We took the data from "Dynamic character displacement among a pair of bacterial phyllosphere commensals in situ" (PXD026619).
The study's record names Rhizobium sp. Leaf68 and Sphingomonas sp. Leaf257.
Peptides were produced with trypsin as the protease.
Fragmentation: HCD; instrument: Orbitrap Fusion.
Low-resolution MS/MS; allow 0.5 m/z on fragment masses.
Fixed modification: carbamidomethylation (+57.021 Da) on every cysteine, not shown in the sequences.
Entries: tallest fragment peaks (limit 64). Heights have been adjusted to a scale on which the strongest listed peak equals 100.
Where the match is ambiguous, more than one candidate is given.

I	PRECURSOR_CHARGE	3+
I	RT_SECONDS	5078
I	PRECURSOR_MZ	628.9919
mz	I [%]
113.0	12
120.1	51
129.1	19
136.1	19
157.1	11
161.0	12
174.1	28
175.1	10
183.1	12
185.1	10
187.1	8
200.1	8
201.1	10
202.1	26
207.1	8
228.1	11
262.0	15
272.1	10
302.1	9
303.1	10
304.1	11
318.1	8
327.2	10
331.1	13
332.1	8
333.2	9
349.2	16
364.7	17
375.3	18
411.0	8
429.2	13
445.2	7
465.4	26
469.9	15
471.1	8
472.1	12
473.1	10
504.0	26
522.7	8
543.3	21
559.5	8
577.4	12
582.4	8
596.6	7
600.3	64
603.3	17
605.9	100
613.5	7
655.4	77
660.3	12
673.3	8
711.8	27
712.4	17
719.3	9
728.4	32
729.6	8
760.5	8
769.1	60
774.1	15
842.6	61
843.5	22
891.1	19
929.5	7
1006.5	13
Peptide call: NSFNLVGFYDKGPLSAR
ID confidence: almost certain
Calculated mass: 1883.9530 Da | Error: +0.5 ppm | Explained intensity: 60% | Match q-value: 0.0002 | Observed mass: 1883.954 Da | Residues whose order the peaks leave open: N1-S2, N4-L5, Y9-D10, P13-L14, S15-A16
Peak annotations:
| m/z | ion |
|---|---|
| 120.1 | imm. F |
| 136.1 | imm. Y |
| 157.1 | y1-H2O |
| 174.1 | a2 |
| 175.1 | y1 |
| 185.1 | b2-NH3 |
| 202.1 | b2 |
| 228.1 | y2-H2O |
| 331.1 | b3-H2O |
| 333.2 | y3 |
| 349.2 | b3 |
| 364.7 | y7^2+ |
| 445.2 | b4-H2O |
| 504.0 | y9^2+ |
| 543.3 | y5 |
| 577.4 | y10^2+ |
| 582.4 | y6-H2O |
| 600.3 | y6 |
| 605.9 | y11^2+ |
| 655.4 | y12^2+ |
| 728.4 | y7 |
| 729.6 | y7 iso1 |
| 769.1 | y14^2+ |
| 842.6 | y15^2+ |
| 1006.5 | y9 |